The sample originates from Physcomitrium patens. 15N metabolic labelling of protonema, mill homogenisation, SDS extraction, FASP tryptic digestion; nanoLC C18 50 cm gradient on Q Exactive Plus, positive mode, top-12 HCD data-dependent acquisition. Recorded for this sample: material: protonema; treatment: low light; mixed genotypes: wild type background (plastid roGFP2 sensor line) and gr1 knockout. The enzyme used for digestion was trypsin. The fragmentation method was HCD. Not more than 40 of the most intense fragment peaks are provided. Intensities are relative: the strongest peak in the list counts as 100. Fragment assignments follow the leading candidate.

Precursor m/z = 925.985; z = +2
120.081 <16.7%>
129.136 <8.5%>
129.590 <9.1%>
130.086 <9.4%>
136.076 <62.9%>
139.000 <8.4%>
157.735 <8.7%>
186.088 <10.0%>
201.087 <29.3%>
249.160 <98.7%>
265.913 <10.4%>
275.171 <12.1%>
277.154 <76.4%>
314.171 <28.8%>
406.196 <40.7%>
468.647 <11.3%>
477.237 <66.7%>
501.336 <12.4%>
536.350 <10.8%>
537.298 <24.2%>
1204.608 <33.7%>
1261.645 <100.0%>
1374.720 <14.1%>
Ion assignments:
- 120.08: immonium F
- 130.09: y1-NH3
- 136.08: immonium Y
- 201.09: int EA
- 249.16: a2
- 275.17: y2
- 277.15: b2
- 314.17: int IEA
- 406.20: b3
- 477.24: b4
- 501.34: y4
- 1204.61: y10
- 1261.65: y11
- 1374.72: y12
Possible peptides:
#1 YIEAIGPESFENLIQK (prob. 90%)
PTMs: none | Molecular formula: C85H131N19O27 | Calculated mass: 1849.9462 Da | Matched intensity: 86% | Protein: HVA22-like protein (LOC112290512, A9U1L2) | Location: 134-149 | Stretches of unproven order: Y1-I2, P7-N12, Q15-K16